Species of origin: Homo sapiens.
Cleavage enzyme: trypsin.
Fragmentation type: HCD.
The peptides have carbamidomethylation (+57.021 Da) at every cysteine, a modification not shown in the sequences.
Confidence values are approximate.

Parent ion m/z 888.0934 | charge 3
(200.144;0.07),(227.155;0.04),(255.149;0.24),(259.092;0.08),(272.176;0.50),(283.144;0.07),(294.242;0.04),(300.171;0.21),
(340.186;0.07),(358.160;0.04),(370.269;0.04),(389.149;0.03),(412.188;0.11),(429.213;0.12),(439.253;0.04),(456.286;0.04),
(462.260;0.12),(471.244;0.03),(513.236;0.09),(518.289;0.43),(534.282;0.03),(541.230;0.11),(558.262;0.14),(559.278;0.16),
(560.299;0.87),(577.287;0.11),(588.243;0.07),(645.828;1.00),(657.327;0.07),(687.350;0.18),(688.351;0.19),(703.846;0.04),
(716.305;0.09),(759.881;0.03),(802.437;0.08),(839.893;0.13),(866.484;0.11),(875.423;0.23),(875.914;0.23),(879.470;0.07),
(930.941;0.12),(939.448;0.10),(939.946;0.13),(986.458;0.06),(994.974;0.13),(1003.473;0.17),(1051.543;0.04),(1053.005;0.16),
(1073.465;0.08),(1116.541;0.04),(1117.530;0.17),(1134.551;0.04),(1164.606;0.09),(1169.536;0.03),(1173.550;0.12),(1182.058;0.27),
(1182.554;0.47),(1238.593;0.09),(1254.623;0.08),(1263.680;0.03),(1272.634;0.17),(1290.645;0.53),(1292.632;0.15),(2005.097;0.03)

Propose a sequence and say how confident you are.
WLEEVQQACLDPSSLTLDDMRR [99%]

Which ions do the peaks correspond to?
y11++ (645.828), y11+ (1290.645), a2+ (272.176), y20++ M+1 (1182.554), y20++ (1182.058), y15++ (875.423), b2+ (300.171), y17++ (1003.473), y19++ (1117.530), y11-H2O+ (1272.634), y4-H2O+ (559.278), y18++ (1053.005), b4+ (558.262), y16++ M+1 (939.946), y14++ (839.893), b3+ (429.213), y20-NH3++ (1173.550), y16-NH3++ (930.941), y3+ (462.260), y4+ (577.287), y16++ (939.448), y21++ (1238.593), int EE (259.092), b5+ (657.327), int EEV (358.160), int LEEV (471.244), y13++ (759.881), int CLD (389.149)